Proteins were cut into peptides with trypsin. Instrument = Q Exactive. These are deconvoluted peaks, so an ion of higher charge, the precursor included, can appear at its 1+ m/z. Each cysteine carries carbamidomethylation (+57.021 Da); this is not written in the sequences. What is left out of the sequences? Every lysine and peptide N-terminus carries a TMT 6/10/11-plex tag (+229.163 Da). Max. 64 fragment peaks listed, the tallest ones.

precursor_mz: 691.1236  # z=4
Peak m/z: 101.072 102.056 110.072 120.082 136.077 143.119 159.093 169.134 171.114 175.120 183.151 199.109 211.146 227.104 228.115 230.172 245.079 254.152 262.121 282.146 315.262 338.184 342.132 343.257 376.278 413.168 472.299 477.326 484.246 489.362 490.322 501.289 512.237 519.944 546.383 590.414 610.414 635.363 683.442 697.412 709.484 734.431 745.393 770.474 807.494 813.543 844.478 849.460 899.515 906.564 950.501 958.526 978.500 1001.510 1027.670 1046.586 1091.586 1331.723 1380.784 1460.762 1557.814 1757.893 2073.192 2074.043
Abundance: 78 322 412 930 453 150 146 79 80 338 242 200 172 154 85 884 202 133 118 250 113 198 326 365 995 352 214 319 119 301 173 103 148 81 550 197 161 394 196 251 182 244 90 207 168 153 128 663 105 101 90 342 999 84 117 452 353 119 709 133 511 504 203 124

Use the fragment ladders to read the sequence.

The precursor ion at m/z 691.1236 carries charge 4+, so its neutral mass is 2760.465 Da.

Start at 19.018 (water plus a proton) and follow the y series from the C-terminus:
y1 376.278: +357.260 = K(+229.16)
y2 489.362: +113.084 = L/I
y3 546.383: +57.021 = G
y4 683.442: +137.059 = H
y5 770.474: +87.032 = S
y6 899.515: +129.041 = E
y7 1046.586: +147.071 = F
y(n) 1331.723: +285.137 = a gap, perhaps E + R, or V + W
y(n) 1460.762: +129.039 = E
y(n) 1557.814: +97.052 = P
Spacing between the final y ion and MH+: 1203.66 = a stretch of undetermined residues

Start at 1.007 (a proton) and follow the b series from the N-terminus:
b1 343.257: +342.250 = L/I with the terminal +229.16
b2 472.299: +129.042 = E
b3 635.363: +163.064 = Y
b4 734.431: +99.068 = V
b5 849.460: +115.029 = D
b6 978.500: +129.040 = E
b7 1091.586: +113.086 = L/I

Between the cleavages of b 1091.586 and y 1557.814, by the precursor mass: 113.08 = L/I

Result: LEYVDELLPE[285.137 Da]FESHGLK, incomplete where a mass is shown. L stands for leucine or isoleucine, which have the same mass.

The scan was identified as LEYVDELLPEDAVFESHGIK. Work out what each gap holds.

285.137 Da is DAV, whose residues add up to 285.132.
Total: 2760.463 Da calculated, 2760.465 Da from the precursor.

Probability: 99%
Marked peaks: Imm-E at 102.056, Imm-H at 110.072, Imm-F at 120.082, Imm-Y at 136.077, AV-CO internal at 143.119, AV internal at 171.114, LP-CO internal at 183.151, PE-CO internal at 199.109, LP internal at 211.146, PE internal at 227.104, intact tag at 230.172, DE internal at 245.079, a1 at 315.262, PED internal at 342.132, b1 at 343.257, y1 at 376.278, PEDA internal at 413.168, b2 at 472.299, y2 at 489.362, PEDAV internal at 512.237, y12+++ at 519.944, y3 at 546.383, b3 at 635.363, y4 at 683.442, b4 at 734.431, y5 at 770.474, b5 at 849.460, y6 at 899.515, a6 at 950.501, b6 at 978.500, y7 at 1046.586, b7 at 1091.586, y10 at 1331.723, y11 at 1460.762, y12 at 1557.814